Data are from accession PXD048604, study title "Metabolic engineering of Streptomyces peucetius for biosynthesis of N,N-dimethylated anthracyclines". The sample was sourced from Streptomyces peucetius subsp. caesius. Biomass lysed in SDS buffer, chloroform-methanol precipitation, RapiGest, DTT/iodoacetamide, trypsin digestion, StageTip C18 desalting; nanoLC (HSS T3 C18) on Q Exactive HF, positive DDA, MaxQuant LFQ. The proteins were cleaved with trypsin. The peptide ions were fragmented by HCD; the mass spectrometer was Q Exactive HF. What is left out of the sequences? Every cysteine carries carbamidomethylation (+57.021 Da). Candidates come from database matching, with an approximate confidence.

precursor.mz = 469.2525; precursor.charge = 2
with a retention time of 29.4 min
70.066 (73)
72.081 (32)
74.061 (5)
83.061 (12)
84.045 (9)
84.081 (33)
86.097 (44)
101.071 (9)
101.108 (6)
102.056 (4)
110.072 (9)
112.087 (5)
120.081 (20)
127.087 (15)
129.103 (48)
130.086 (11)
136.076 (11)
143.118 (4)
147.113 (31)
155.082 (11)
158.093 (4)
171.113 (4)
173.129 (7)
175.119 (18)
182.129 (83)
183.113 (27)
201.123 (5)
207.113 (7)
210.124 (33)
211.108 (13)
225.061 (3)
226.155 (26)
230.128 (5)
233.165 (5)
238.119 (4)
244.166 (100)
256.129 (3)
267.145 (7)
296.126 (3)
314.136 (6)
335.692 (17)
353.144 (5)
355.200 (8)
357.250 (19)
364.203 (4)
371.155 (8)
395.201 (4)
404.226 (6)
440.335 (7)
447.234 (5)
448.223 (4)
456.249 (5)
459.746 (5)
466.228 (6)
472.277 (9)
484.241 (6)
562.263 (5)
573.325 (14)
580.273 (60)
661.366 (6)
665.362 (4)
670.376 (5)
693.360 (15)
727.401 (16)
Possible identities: {"(pyro)-QVGPTDLPK": 0.99}
Mods: cyclisation to pyroglutamate on the N-terminus; Molecular formula: C42H68N10O14; Theoretical neutral mass: 936.4916 Da; Share of listed intensity explained: 62%; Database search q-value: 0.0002; Source protein: ABC transporter substrate-binding protein (OGH68_23870, A0ABY6IDD0); Position in protein: 272-280; Species: Streptomyces peucetius; Neutral mass: 936.490 Da; Order not fixed by the main ion series: Q1-V2
Explained peaks:
147.11	y1
244.17	y2
357.25	y3
472.28	y4
573.33	y5
670.38	y6
335.69	y6++
727.40	y7
364.20	y7++
211.11	b2
466.23	b5
129.10	y1-H2O
130.09	y1-NH3
226.16	y2-H2O
355.20	y7-H2O++
448.22	b5-H2O
84.05	a1
183.11	a2
127.09	internal-GP-CO
155.08	internal-GP
238.12	internal-GPT-H2O
256.13	internal-GPT
296.13	internal-PTD-H2O
314.14	internal-PTD
371.16	internal-GPTD
70.07	Imm-P
72.08	Imm-V
74.06	Imm-T
84.08	Imm-K-NH3
86.10	Imm-L/I
101.07	Imm-Q
101.11	Imm-K